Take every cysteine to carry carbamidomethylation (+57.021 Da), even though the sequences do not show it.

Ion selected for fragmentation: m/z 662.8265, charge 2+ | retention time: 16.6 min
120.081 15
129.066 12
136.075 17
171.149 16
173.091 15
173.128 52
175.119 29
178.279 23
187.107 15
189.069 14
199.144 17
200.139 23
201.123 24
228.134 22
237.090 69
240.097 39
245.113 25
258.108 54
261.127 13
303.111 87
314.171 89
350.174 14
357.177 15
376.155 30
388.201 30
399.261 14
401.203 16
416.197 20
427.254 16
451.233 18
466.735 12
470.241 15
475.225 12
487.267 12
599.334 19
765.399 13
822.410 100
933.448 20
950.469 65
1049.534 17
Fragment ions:
y1: 175.119
y3: 451.233
y6: 765.399
y7: 822.410
y8: 950.469
y9: 1049.534
y8-NH3: 933.448
y8-H2O^2+: 466.735
b3-H2O: 258.108
b4-H2O: 357.177
imm. F: 120.081
Interpretation: SSTVQGSNIFER (near certain)
Modifications: none
Elemental formula: C55H89N17O21
Calculated mass: 1323.6419 Da
Mass error: -2.6 ppm
Explained intensity: 32%
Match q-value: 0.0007
Protein: Syndecan-4 (SDC4, P31431)
Residues: 132-143
Taxon: Homo sapiens
Peptide ends: one end was not made by the enzyme

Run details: Species sampled: Homo sapiens. The sample was digested using trypsin. The mass spectrometer used was Thermo Orbitrap Fusion Lumos Tribrid, with HCD as the fragmentation method.